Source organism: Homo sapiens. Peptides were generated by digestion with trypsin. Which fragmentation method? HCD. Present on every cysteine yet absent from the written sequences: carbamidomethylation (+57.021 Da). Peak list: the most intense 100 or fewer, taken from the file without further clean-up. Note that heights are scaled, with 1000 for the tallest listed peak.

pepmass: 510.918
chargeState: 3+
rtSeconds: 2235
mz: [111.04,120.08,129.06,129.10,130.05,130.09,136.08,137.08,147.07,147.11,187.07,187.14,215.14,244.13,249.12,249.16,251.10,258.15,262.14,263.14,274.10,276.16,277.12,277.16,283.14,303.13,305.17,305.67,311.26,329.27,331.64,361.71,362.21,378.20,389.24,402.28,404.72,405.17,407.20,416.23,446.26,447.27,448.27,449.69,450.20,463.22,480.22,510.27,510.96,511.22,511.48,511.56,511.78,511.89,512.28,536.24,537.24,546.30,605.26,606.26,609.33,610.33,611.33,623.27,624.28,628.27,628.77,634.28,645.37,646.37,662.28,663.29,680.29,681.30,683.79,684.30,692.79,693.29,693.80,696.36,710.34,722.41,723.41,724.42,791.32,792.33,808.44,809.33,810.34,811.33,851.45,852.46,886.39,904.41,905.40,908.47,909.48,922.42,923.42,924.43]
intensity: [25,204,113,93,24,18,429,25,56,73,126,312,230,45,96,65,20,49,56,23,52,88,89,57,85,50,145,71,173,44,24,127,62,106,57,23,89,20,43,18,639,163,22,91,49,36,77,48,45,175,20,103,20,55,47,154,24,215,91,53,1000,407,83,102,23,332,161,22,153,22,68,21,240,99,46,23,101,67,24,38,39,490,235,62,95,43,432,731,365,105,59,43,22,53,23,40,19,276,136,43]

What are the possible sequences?
1. KDYESGQ[+0.9840]LYGLEK, probability 99%

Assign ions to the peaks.
129.10 -> y1-H2O, 130.09 -> y1-NH3, 136.08 -> imm. Y, 137.08 -> imm. Y isotope, 147.11 -> y1, 187.07 -> internal GQ[+0.9840], 244.13 -> b2, 249.16 -> internal LY-CO, 258.15 -> y2-H2O, 274.10 -> internal ESG, 276.16 -> y2, 277.16 -> internal LY, 303.13 -> b5-H2O++, 305.17 -> y5++, 305.67 -> y5++ isotope, 331.64 -> b6-H2O++, 361.71 -> y6++, 362.21 -> y6++ isotope, 389.24 -> y3, 405.17 -> b7++, 407.20 -> b3, 446.26 -> y4, 447.27 -> y4 isotope, 448.27 -> y4 2nd isotope, 463.22 -> internal GQ[+0.9840]LY, 536.24 -> b4, 537.24 -> b4 isotope, 605.26 -> b5-H2O, 606.26 -> b5-H2O isotope, 609.33 -> y5, 610.33 -> y5 isotope, 611.33 -> y5 2nd isotope, 623.27 -> b5, 624.28 -> b5 isotope, 662.28 -> b6-H2O, 663.29 -> b6-H2O isotope, 680.29 -> b6, 681.30 -> b6 isotope, 722.41 -> y6, 723.41 -> y6 isotope, 724.42 -> y6 2nd isotope, 791.32 -> b7-H2O, 792.33 -> b7-H2O isotope, 809.33 -> b7, 810.34 -> b7 isotope, 811.33 -> b7 2nd isotope, 851.45 -> y7, 852.46 -> y7 isotope, 904.41 -> b8-H2O, 905.40 -> b8-H2O isotope, 908.47 -> y8, 909.48 -> y8 isotope, 922.42 -> b8, 923.42 -> b8 isotope, 924.43 -> b8 2nd isotope

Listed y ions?
y1, y2, y3, y4, y5, y6, y7 and y8.

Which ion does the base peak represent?
You are looking at y5 at m/z 609.33, which corresponds to the last 5 residues (YGLEK), charge 1+.